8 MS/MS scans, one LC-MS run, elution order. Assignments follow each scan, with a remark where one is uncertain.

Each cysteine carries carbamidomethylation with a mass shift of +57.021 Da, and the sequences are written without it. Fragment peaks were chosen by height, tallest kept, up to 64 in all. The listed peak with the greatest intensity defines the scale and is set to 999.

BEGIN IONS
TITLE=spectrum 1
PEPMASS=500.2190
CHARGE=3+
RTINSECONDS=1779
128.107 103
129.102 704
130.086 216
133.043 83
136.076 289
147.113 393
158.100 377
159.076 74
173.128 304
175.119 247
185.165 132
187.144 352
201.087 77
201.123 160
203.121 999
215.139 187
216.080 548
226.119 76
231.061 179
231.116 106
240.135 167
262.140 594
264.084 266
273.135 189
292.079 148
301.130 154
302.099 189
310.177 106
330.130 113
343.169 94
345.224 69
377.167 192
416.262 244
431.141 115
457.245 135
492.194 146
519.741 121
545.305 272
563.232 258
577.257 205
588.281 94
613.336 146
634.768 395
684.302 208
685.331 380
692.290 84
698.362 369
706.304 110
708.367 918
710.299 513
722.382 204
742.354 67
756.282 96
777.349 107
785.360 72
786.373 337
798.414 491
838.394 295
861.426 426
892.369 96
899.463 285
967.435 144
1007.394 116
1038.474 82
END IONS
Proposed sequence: MVN[Deamidated]DAEKFADDDK [90%]
Chemical formula: C62H95N15O26S
Mass error: +3.9 ppm
Peaks accounted for:
- y1-H2O, 129.102
- y1-NH3, 130.086
- y1, 147.113
- a2, 203.121
- b2, 231.116
- y2, 262.140
- internal-N[Deamidated]DA, 302.099
- internal-VN[Deamidated]D, 330.130
- y3, 377.167
- internal-N[Deamidated]DAE, 431.141
- y4, 492.194
- y9++, 519.741
- y5, 563.232
- y10++, 577.257
- y11++, 634.768
- y12++, 684.302
- y6-H2O, 692.290
- y6, 710.299
- y7, 838.394
- y8, 967.435
- y9, 1038.474

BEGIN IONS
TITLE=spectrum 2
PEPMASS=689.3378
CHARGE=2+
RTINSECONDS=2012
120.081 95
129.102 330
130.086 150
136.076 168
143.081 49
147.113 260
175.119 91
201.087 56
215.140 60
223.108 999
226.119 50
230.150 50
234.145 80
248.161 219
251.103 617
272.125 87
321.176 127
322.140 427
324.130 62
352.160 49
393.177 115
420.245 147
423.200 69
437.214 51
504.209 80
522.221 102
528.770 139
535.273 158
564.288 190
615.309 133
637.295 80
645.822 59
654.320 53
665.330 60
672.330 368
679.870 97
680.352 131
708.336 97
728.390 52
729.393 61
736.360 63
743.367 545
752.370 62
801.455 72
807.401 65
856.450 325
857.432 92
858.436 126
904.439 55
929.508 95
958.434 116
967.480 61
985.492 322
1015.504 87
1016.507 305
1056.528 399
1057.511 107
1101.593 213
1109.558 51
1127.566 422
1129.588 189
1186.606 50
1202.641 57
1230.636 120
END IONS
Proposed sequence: SYAAEIAHN[Deamidated]VSSK [99%]
Chemical formula: C59H92N16O22
Mass error: +2.8 ppm
Peaks accounted for:
- y1-H2O, 129.102
- y1-NH3, 130.086
- imm(Y), 136.076
- internal-AA, 143.081
- y1, 147.113
- internal-AE, 201.087
- a2, 223.108
- y2, 234.145
- b2, 251.103
- internal-AAE, 272.125
- y3, 321.176
- b3, 322.140
- internal-AHN[Deamidated], 324.130
- internal-HN[Deamidated]V, 352.160
- b4, 393.177
- y4, 420.245
- internal-AHN[Deamidated]V, 423.200
- internal-IAHN[Deamidated], 437.214
- b5-H2O, 504.209
- b5, 522.221
- y10++, 528.770
- y5, 535.273
- y11++, 564.288
- y12++, 645.822
- y6-H2O, 654.320
- y6, 672.330
- y7, 743.367
- y8, 856.450
- b9, 958.434
- y9-H2O, 967.480
- y9, 985.492
- y10, 1056.528
- y11-H2O, 1109.558
- y11, 1127.566

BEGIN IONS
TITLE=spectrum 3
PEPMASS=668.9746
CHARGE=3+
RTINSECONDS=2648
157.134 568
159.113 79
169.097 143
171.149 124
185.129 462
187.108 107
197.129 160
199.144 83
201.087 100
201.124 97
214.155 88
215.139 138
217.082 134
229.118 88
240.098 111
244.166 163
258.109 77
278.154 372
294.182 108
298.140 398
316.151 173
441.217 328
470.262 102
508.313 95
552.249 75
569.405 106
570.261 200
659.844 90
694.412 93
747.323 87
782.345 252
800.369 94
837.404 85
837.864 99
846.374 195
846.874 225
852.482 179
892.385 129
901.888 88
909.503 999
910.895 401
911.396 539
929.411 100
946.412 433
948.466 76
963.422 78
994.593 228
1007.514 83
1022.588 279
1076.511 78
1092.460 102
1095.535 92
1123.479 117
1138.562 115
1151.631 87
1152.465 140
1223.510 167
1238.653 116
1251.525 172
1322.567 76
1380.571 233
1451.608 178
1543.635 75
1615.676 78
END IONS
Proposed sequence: LAEQAER[Methyl]YEEMAEFM[Oxidation]K [10%]; LAEQAERYE[Methyl]EMAEFM[Oxidation]K [10%]; LAEQAERYEE[Methyl]MAEFM[Oxidation]K [10%]; LAEQAE[Methyl]RYEEMAEFM[Oxidation]K [10%]; something unlisted [60%]
Peaks accounted for under the best match:
- a2, 157.134
- b2, 185.129
- y3, 441.217
- y4-H2O, 552.249
- y4, 570.261
- y12++, 782.345
- y13-NH3++, 837.864
- y13++, 846.374
- y13++ iso1, 846.874
- y14-H2O++, 901.888
- y14++, 910.895
- y14++ iso1, 911.396
- y15++, 946.412

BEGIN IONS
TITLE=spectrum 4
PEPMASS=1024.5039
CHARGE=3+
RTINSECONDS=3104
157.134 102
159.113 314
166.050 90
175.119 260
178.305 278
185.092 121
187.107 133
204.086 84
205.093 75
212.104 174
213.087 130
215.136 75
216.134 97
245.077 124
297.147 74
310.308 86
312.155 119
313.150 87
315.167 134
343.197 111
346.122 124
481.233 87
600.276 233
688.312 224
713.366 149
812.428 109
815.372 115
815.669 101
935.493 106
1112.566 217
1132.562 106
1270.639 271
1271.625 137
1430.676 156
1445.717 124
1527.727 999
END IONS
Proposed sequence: SVQTTLQTDEVKN[Deamidated]VPCGTSGGVVIYFDR [65%]; SVQTTLQ[Deamidated]TDEVKNVPCGTSGGVVIYFDR [20%]; something unlisted [15%]
Peaks accounted for under the best match:
- a2, 159.113
- y1, 175.119
- b2, 187.107
- internal-TL, 215.136
- internal-DE, 245.077
- internal-N[Deamidated]VP, 312.155
- b3, 315.167
- internal-TLQ, 343.197
- internal-TDE, 346.122
- y4, 600.276
- y5, 713.366
- y6, 812.428
- y10, 1112.566
- y12, 1270.639
- y13, 1430.676
- b13, 1445.717
- y14, 1527.727

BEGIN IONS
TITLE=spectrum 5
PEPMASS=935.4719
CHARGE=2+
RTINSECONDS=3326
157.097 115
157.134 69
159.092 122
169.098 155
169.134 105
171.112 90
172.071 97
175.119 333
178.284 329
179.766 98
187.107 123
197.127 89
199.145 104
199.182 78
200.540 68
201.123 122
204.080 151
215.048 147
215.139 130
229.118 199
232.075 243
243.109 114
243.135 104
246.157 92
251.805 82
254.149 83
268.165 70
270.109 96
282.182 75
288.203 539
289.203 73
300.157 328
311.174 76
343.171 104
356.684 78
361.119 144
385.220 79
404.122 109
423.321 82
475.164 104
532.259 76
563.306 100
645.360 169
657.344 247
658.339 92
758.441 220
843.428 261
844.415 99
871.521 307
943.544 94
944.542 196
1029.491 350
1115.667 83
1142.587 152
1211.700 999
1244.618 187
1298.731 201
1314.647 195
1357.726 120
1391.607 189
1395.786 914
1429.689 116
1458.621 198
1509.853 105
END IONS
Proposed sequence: ACENPSPGSVILLEN[Deamidated]LR [98%]
Chemical formula: C79H132N22O28S
Mass error: -0.5 ppm
Peaks accounted for:
- internal-SV-H2O, 169.098
- y1, 175.119
- internal-SV, 187.107
- internal-N[Deamidated]L-CO, 201.123
- a2, 204.080
- internal-LE-CO, 215.139
- internal-N[Deamidated]L, 229.118
- b2, 232.075
- internal-LE, 243.135
- y2, 288.203
- b3, 361.119
- y3-H2O, 385.220
- internal-CEN, 404.122
- b4, 475.164
- y5, 645.360
- y6, 758.441
- y7, 871.521
- y11, 1211.700
- y12, 1298.731
- y13, 1395.786

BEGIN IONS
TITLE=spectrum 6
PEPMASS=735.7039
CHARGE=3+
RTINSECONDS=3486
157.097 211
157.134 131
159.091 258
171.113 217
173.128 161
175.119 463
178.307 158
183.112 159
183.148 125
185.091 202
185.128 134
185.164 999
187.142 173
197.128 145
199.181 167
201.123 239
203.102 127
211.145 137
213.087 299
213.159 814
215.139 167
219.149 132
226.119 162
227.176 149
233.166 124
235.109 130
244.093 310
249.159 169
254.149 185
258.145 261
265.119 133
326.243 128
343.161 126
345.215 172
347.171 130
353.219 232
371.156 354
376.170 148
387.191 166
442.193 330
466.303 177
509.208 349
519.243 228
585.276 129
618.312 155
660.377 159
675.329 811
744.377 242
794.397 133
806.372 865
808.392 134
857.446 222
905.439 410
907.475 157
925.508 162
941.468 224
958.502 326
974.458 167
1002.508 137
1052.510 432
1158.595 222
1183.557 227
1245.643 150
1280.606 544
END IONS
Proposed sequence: VIISAPSADAPMFVMGVNED[Methyl]K [75%]; VIISAPSADAPMFVMGVNE[Methyl]DK [10%]; something unlisted [15%]
Peaks accounted for under the best match:
- internal-GV, 157.097
- internal-IS-CO, 173.128
- internal-IS-H2O, 183.112
- internal-PS, 185.091
- a2, 185.164
- internal-II-CO, 199.181
- internal-IS, 201.123
- y3++, 203.102
- b2, 213.159
- internal-II, 227.176
- internal-NE, 244.093
- y2-H2O, 258.145
- b3, 326.243
- internal-VNE, 343.161
- internal-PSAD, 371.156
- internal-PMF, 376.170
- y3-H2O, 387.191
- internal-PSADA, 442.193
- b5-H2O, 466.303
- y4, 519.243
- y5, 618.312
- y6, 675.329
- y7, 806.372
- y8, 905.439
- b10-H2O, 907.475
- b10, 925.508
- y9, 1052.510
- y10, 1183.557
- y11, 1280.606

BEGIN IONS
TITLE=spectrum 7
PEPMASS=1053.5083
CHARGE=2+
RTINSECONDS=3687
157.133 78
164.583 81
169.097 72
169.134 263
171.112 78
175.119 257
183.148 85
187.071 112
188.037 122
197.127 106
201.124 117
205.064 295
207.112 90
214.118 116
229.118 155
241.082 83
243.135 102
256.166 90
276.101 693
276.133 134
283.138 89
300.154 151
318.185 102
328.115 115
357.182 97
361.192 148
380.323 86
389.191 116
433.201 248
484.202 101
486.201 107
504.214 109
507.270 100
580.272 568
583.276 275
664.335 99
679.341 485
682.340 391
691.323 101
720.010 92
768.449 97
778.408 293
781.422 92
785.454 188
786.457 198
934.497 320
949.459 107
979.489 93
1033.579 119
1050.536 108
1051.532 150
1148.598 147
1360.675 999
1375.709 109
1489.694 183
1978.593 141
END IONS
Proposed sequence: GM[Oxidation]ALN[Deamidated]LEPDN[Deamidated]VGVVVFGNDK [99%]
Chemical formula: C91H144N22O33S
Mass error: +1.6 ppm
Peaks accounted for:
- internal-LN[Deamidated]-CO, 201.124
- b2, 205.064
- internal-LN[Deamidated], 229.118
- internal-LE, 243.135
- internal-VGV, 256.166
- b3, 276.101
- internal-ALN[Deamidated], 300.154
- internal-PDN[Deamidated], 328.115
- a4, 361.192
- b4, 389.191
- y4, 433.201
- internal-PDN[Deamidated]VG, 484.202
- b5-H2O, 486.201
- b5, 504.214
- y5, 580.272
- internal-PDN[Deamidated]VGV, 583.276
- y6, 679.341
- b7-CH4SO, 682.340
- y7, 778.408
- y9, 934.497
- y10, 1033.579
- y11, 1148.598
- y13, 1360.675
- y14, 1489.694

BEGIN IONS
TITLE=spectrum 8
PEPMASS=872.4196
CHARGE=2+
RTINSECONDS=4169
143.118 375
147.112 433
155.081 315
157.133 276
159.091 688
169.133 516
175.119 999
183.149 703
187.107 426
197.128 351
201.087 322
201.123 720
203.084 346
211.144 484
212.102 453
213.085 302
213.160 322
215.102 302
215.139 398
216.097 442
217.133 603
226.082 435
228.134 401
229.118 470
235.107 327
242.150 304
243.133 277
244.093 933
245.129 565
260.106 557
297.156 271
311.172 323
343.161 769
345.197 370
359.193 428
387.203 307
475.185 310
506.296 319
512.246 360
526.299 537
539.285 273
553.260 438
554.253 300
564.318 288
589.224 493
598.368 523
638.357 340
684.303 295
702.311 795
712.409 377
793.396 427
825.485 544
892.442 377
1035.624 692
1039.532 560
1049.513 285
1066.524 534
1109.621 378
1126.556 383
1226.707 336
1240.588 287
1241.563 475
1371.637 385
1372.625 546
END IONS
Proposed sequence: unassigned

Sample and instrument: Digestion enzyme: trypsin. Instrument for these spectra: Orbitrap Fusion Lumos.